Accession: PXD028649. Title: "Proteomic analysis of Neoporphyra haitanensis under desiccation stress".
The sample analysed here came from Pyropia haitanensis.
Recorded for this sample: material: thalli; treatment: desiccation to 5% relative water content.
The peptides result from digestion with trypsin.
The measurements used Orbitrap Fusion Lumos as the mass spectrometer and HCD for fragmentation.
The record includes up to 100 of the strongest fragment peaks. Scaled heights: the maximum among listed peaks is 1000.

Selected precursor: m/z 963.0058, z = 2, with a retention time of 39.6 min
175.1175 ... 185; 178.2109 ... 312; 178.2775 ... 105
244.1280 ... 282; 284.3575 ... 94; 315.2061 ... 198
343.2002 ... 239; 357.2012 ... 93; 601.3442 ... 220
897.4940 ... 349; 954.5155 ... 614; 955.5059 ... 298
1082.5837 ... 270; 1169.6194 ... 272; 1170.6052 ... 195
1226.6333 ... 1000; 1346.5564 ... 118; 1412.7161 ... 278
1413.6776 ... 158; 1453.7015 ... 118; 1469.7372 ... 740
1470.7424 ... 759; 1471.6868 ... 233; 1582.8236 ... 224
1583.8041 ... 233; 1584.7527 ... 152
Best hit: SVGVIGWGSQGPAQAQNLR
Confidence in the match: confident, 99%
Molecular formula: C83H133N27O26
Theoretical neutral mass: 1923.9915 Da
Protein match: Uncharacterized protein (I4F81_011579, A0ACC3CH62)
Residues: 104-122
Peak identities: [(1226.6333, "y12+"), (1470.7424, "y14+ M+1"), (1469.7372, "y14+"), (954.5155, "y9+"), (897.4940, "y8+"), (244.1280, "b3+"), (1412.7161, "y13+"), (1169.6194, "y11+"), (1082.5837, "y10+"), (343.2002, "b4+"), (1582.8236, "y15+"), (601.3442, "y5+"), (315.2061, "a4+"), (175.1175, "y1+")]